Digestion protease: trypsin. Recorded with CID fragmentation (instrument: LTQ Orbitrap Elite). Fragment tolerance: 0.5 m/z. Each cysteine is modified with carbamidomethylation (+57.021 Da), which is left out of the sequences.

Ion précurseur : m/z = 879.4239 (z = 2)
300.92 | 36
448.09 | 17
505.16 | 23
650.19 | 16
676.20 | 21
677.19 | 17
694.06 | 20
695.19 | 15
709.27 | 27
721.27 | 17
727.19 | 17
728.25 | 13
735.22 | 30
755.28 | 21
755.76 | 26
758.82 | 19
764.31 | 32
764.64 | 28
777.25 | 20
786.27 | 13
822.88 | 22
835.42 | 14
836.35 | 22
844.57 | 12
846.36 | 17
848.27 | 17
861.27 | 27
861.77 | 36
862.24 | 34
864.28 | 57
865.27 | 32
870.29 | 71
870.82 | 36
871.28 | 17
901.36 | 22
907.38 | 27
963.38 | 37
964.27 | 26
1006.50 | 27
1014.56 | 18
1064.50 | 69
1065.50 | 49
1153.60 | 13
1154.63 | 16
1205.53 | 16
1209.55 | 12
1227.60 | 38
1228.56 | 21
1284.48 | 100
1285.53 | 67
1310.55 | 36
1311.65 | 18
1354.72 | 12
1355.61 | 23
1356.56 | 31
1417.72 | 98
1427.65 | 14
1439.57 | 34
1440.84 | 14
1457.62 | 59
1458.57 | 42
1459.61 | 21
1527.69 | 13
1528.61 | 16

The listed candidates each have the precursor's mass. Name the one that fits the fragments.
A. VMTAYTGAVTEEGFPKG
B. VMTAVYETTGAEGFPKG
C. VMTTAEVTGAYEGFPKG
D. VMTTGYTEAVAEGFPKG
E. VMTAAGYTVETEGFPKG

E = VMTAAGYTVETEGFPKG.

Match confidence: 99%
Assigned peaks: 300.92 -> y3, 448.09 -> y4, 505.16 -> y5, 676.20 -> b7-H2O, 694.06 -> b7, 735.22 -> y7, 764.31 -> y15^2+, 777.25 -> b8-H2O, 846.36 -> y8-H2O, 864.28 -> y8, 865.27 -> y8 M+1, 870.29 -> prec-H2O^2+, 963.38 -> y9, 964.27 -> y9 M+1, 1064.50 -> y10, 1065.50 -> y10 M+1, 1209.55 -> y11-H2O, 1227.60 -> y11, 1228.56 -> y11 M+1, 1284.48 -> y12, 1285.53 -> y12 M+1, 1310.55 -> b13, 1311.65 -> b13 M+1, 1355.61 -> y13, 1439.57 -> b14-H2O, 1457.62 -> b14, 1458.57 -> b14 M+1, 1527.69 -> y15